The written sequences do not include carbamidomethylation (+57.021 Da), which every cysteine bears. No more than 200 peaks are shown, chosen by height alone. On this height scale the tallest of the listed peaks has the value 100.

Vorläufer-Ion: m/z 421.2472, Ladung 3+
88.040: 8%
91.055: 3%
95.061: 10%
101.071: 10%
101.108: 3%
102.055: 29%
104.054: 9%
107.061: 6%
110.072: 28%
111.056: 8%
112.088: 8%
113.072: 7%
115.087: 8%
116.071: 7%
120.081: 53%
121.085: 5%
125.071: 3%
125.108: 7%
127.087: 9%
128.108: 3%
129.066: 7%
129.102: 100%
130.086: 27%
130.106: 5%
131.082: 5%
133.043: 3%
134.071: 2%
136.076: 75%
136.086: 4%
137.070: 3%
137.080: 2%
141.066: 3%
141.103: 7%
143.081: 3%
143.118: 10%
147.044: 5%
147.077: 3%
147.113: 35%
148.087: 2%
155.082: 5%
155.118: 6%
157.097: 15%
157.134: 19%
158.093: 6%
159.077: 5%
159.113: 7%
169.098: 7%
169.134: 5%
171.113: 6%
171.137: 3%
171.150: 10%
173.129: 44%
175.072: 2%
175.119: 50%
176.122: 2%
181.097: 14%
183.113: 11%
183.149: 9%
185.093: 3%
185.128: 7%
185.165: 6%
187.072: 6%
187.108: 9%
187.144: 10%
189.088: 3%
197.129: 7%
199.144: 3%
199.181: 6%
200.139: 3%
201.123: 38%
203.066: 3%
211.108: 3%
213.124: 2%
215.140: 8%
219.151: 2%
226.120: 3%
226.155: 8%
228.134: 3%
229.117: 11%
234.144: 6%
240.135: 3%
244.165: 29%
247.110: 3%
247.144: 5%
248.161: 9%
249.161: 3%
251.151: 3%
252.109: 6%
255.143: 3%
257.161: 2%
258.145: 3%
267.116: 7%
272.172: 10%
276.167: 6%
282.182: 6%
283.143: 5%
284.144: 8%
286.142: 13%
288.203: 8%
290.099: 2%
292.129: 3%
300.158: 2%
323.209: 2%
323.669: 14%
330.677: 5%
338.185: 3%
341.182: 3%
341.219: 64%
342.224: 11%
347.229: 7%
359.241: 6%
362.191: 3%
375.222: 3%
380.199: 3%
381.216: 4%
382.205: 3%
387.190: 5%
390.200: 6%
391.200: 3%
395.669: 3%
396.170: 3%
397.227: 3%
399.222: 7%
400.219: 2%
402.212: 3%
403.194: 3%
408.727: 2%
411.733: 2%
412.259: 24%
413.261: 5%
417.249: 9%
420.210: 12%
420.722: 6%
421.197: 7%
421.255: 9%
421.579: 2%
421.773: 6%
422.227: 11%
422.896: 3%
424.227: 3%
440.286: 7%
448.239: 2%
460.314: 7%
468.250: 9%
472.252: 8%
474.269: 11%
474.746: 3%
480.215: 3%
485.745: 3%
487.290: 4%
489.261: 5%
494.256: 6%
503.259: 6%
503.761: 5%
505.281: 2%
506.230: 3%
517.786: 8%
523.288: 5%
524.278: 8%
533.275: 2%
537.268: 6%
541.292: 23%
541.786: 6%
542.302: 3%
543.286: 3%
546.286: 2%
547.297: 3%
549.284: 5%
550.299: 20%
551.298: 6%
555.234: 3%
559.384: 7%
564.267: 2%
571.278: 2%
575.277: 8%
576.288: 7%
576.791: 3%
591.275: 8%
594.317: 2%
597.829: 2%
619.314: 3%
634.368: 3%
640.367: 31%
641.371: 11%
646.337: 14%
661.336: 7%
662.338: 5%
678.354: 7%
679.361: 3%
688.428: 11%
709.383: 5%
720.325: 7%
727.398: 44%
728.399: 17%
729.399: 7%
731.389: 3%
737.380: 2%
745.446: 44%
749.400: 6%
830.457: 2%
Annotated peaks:
  88.040 imm D
  101.108 a1
  102.055 imm E
  112.088 imm R-NH3
  120.081 imm F
  121.085 imm F isotope
  155.118 b3-H2O++
  158.093 y1-NH3
  175.119 y1
  176.122 y1 isotope
  288.203 y2
  359.241 y3
  375.222 y6++
  468.250 y8++
  474.269 y4
  517.786 y9++
First choice: KVVGEFKDALR
Match confidence: fairly confident
Competing matches: nothing close
Molecular formula: C57H96N16O16
Theoretical neutral mass: 1260.7190 Da
Explained intensity: 12%
Bonds covered: 7 of 10
Order not fixed by the main ion series: K1-V2, G4-E5, F6-K7

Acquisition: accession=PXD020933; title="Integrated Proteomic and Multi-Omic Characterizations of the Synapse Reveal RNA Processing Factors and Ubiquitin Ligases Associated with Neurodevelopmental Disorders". Species in the dataset: Homo sapiens and Mus musculus. Conditions of this sample: strain: hiPSC-derived induced neurons; material: induced neurons; time: 3 weeks; extract: postsynaptic density fraction. The sample was digested using trypsin. Instrument: Q Exactive; fragmentation: HCD.